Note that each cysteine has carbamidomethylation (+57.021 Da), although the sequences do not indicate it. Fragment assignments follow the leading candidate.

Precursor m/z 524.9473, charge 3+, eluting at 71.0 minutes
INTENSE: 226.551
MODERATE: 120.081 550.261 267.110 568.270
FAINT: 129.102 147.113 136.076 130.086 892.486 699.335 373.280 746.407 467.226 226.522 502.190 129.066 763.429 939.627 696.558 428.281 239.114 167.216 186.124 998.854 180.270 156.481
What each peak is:
- y1+ +K, 147.113
- y3+ +LL, 373.280
- y6+ +QFD, 763.429
- y7+ +E, 892.486
- b2+ +HE, 267.110
- b4+ +SL, 467.226
- b5+ +T, 568.270
- y1-H2O+, 129.102
- y1-NH3+, 130.086
- y6-NH3+, 746.407
- b5-H2O+, 550.261
- a2+, 239.114
- Imm-F, 120.081
Putative peptide: HESLTIEQFDLLK (99%)
Precursor mass error: +0.3 ppm
Share of listed intensity explained: 41%

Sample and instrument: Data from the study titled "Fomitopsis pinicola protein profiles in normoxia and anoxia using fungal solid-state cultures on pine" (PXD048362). Taxon: Fomitopsis pinicola. The peptides come from proteins digested with trypsin. The data come from Orbitrap Exploris 480.